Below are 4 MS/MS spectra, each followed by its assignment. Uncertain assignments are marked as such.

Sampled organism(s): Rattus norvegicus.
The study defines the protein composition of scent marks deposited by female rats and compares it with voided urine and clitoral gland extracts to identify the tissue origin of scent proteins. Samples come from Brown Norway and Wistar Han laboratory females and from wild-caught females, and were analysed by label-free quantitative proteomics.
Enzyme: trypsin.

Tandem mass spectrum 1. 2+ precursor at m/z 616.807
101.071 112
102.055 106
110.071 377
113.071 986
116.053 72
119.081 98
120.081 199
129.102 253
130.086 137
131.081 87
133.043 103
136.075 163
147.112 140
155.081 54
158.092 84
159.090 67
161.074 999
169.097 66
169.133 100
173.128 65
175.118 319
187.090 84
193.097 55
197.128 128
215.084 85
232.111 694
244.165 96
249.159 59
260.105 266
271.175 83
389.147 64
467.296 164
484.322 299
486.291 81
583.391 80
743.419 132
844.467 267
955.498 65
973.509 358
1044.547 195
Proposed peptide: (+57.02)-MAETC(+57.02)VPVLR
Confidence: 70%
Not ruled out: M(+57.02)AETC(+57.02)VPVLR (20%)
The fragments leave the site open.
Protein match: Uromodulin (Umod, P27590)
Peak assignments for the first candidate: a1 at 161.07, a2 at 232.11, y8 at 973.51, y1 at 175.12, y4 at 484.32, y7 at 844.47, b2 at 260.11, y9 at 1044.55, y4-NH3 at 467.30, y6 at 743.42, internal VP at 197.13, imm E at 102.06, imm C(cam) at 133.04, internal VP-CO at 169.13, y1-NH3 at 158.09, y2-NH3 at 271.18, y5 at 583.39, y8-H2O at 955.50, b3 at 389.15

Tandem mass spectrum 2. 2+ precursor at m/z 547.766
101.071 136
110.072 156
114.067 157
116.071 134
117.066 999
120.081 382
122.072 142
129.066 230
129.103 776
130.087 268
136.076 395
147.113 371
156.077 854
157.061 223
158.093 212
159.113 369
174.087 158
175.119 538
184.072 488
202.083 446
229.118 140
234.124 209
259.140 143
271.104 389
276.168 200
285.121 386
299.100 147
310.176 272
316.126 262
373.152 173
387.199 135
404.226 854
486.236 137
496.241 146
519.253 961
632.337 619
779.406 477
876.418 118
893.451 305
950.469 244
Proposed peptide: (+57.02)-SGNFIDQTR
Confidence: 90%
Not ruled out: none
Formula: C45H71N15O17 | Calculated mass: 1093.5152 Da | Share of listed intensity explained: 58% | Protein match: Uromodulin (Umod, P27590) | Stretches of unproven order: none
Peak assignments: a1 at 117.07, y4 at 519.25, y3 at 404.23, y5 at 632.34, y1 at 175.12, b2-H2O at 184.07, y6 at 779.41, b2 at 202.08, imm F at 120.08, y7 at 893.45, b3 at 316.13, y8 at 950.47, y1-NH3 at 158.09, y2 at 276.17, a2 at 174.09, b3-NH3 at 299.10, y2-NH3 at 259.14, internal ID at 229.12, imm Q at 101.07, y3-NH3 at 387.20, y7-NH3 at 876.42

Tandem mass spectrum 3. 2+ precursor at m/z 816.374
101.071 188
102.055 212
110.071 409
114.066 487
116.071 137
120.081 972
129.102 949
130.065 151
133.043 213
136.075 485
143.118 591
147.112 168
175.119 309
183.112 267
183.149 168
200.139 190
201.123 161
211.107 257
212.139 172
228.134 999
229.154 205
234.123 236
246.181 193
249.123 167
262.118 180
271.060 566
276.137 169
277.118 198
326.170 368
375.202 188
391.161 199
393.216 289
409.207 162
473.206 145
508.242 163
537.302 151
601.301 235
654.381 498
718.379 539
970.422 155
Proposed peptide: INFEC(+57.02)SYPLDM(+15.99)KV
Confidence: 99%
Not ruled out: none
Formula: C72H110N16O23S2 | Calculated mass: 1630.7371 Da | Share of listed intensity explained: 51% | Protein match: Uromodulin (Umod, P27590) | Stretches of unproven order: I1-N2, E4-Y7, P8-L9, K12-V13
Peak assignments: b2 at 228.13, imm F at 120.08, y6 at 718.38, y6-CH4SO at 654.38, imm Y at 136.08, internal PLD at 326.17, y3 at 393.22, b2-NH3 at 211.11, internal PLDM(+15.99)K at 601.30, imm C(cam) at 133.04, imm E at 102.06, y2-NH3 at 229.15, internal NFE at 391.16, y2 at 246.18, a2 at 200.14, b3 at 375.20, y4 at 508.24, internal PLDM(+15.99) at 473.21

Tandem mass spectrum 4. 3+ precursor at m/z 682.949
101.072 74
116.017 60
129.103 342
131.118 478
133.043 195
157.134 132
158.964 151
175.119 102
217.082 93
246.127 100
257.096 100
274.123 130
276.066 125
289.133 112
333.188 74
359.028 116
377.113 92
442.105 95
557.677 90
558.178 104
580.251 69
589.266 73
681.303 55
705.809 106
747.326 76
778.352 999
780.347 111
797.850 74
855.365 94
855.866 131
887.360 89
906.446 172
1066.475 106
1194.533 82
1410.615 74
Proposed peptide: LC(+57.02)DTM(+15.99)SEQC(+57.02)KPTC(+57.02)SGTR
Confidence: 99%
Not ruled out: none
Formula: C77H131N25O32S4 | Calculated mass: 2045.8275 Da | Share of listed intensity explained: 62% | Protein match: Uromodulin (Umod, P27590) | Stretches of unproven order: L1-C2, D3-M5, S6-E7, C13-S14, G15-T16
Peak assignments: y7 at 778.35, imm C(cam) at 133.04, y8 at 906.45, y15-CH4SO^2+i at 855.87, b2 at 274.12, internal C(+57.02)D at 276.07, internal C(+57.02)K at 289.13, y9 at 1066.48, y12^2 at 705.81, y1 at 175.12, a2 at 246.13, y15-CH4SO^2 at 855.37, internal DT at 217.08, internal C(+57.02)DT at 377.11, y15^2 at 887.36, y10 at 1194.53, imm Q at 101.07, y3 at 333.19, y12 at 1410.62, y10-NH3^2 at 589.27, y5 at 580.25, y6 at 681.30